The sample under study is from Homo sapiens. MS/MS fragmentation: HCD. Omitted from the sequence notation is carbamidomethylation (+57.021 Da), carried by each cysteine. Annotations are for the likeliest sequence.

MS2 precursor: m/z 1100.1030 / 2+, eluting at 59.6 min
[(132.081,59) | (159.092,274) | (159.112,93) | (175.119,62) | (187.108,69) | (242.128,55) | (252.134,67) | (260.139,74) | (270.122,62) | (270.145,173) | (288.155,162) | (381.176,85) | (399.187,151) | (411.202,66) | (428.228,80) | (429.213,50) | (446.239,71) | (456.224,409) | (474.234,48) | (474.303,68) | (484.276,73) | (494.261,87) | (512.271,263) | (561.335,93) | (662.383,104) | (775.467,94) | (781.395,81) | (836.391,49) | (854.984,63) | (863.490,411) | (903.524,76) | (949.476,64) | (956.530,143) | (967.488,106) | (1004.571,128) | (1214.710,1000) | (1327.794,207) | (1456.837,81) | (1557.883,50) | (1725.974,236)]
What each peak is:
159.092 → immonium W
159.112 → a2
175.119 → y1
187.108 → b2
270.145 → b3-18
288.155 → b3
399.187 → int PATE
446.239 → a4
456.224 → b4-18
474.234 → b4
474.303 → y4
512.271 → int PATEL
561.335 → y5
662.383 → y6
775.467 → y7
854.984 → y16-17^2
863.490 → y16^2
903.524 → y8
956.530 → y17^2
967.488 → b9-18
1004.571 → y9
1214.710 → y11
1327.794 → y12
1456.837 → y13
1557.883 → y14
1725.974 → y16
Hits:
1) SVTWPATELPITQLTSSIVR, 0.99
Theoretical neutral mass: 2198.1947 Da; Matched intensity: 83%; Backbone bonds with an ion: 14 of 19; From protein: FAD-dependent oxidoreductase domain-containing protein 2 (FOXRED2, Q8IWF2); Observed mass: 2198.191 Da; Stretches of unproven order: S1-V2, P5-A6, P10-I11, S17-V19